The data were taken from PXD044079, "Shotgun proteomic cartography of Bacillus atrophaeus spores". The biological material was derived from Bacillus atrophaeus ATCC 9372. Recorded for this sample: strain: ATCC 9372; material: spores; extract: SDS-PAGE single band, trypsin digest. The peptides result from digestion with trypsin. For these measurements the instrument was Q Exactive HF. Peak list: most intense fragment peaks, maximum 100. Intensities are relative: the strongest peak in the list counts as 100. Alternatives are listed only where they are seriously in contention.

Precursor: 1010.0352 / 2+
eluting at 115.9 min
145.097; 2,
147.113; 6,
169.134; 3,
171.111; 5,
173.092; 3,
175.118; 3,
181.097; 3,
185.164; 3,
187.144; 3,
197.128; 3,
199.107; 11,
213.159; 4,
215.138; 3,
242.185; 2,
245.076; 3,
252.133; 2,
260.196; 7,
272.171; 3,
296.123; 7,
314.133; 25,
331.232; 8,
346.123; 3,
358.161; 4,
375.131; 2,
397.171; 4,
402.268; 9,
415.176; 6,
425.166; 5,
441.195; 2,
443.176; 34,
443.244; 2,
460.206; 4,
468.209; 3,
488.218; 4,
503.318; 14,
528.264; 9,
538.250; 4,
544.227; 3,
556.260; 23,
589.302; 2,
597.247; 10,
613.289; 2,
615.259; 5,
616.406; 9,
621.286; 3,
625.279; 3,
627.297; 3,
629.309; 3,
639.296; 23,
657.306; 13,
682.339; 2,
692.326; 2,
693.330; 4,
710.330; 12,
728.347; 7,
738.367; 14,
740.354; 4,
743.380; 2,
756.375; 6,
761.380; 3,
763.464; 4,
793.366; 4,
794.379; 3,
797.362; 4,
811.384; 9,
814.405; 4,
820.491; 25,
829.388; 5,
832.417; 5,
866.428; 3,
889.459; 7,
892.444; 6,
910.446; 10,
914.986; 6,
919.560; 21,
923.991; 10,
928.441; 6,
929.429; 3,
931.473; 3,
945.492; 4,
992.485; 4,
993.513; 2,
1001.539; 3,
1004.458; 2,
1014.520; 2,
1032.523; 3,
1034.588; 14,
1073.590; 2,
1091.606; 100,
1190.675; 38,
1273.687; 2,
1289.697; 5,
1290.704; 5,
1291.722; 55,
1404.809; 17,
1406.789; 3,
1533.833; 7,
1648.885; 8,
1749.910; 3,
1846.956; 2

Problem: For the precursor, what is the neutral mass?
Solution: 2018.056 Da, found by subtracting 1.00728 from the m/z and multiplying the difference by 2.

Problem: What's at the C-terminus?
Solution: Lysine, written K.

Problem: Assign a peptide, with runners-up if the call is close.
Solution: ATPTDELTVGDVGFLTAAIK
Match probability: 99%

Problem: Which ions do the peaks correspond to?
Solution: 145.10 (a2) | 147.11 (y1) | 171.11 (TP-CO internal) | 173.09 (b2) | 181.10 (TP-H2O internal) | 187.14 (LT-CO internal) | 197.13 (LT-H2O internal) | 199.11 (TP internal) | 215.14 (LT internal) | 242.19 (y2-H2O) | 245.08 (DE internal) | 252.13 (b3-H2O) | 260.20 (y2) | 296.12 (PTD-H2O internal) | 314.13 (PTD internal) | 331.23 (y3) | 346.12 (TDE internal) | 358.16 (DEL internal) | 402.27 (y4) | 443.18 (PTDE internal) | 468.21 (b5-H2O) | 503.32 (y5) | 556.26 (PTDEL internal) | 597.25 (b6-H2O) | 615.26 (b6) | 616.41 (y6) | 657.31 (PTDELT internal) | 710.33 (b7-H2O) | 728.35 (b7) | 763.46 (y7) | 811.38 (b8-H2O) | 820.49 (y8) | 829.39 (b8) | 910.45 (b9-H2O) | 914.99 (y18-H2O(2+)) | 919.56 (y9) | 923.99 (y18(2+)) | 1034.59 (y10) | 1073.59 (y11-H2O) | 1091.61 (y11) | 1190.68 (y12) | 1291.72 (y13) | 1404.81 (y14) | 1533.83 (y15) | 1648.89 (y16) | 1749.91 (y17) | 1846.96 (y18)